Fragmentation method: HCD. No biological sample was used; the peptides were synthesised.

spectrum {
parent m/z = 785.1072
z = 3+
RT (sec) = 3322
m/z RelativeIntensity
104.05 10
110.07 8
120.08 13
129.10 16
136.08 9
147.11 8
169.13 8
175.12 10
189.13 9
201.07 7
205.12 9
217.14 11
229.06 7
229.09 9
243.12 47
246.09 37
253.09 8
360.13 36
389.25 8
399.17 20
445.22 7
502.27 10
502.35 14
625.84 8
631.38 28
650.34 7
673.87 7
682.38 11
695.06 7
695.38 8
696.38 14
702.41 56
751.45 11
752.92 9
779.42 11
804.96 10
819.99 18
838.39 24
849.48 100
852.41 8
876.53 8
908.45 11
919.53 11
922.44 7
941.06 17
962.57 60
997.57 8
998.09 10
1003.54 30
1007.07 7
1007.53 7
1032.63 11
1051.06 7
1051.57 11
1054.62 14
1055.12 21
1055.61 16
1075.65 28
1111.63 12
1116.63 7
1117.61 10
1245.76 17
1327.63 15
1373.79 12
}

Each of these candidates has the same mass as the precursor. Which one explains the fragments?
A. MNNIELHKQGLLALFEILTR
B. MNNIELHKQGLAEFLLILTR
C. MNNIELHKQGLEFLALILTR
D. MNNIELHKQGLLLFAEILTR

It's D: MNNIELHKQGLLLFAEILTR. Matched b and y ions: 17 for A, 14 for B, 14 for C and 20 for D.

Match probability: 99%
Identified fragments:
- y7+, 849.48
- y8+, 962.57
- y6+, 702.41
- b2+, 246.09
- b3+, 360.13
- y5+, 631.38
- y9+, 1075.65
- y18++ M+1, 1055.12
- y14++, 819.99
- y16++, 941.06
- y11+, 1245.76
- y18++, 1054.62
- b12++, 696.38
- immonium F, 120.08
- y12+, 1373.79
- y19++, 1111.63
- y13++, 751.45
- precursor-NH3+++, 779.42
- immonium M, 104.05
- y1+, 175.12
- b13++, 752.92
- int. NN, 229.09
- y15++, 876.53
- immonium H, 110.07
- b7+, 852.41
- y3+, 389.25
- b2-NH3+, 229.06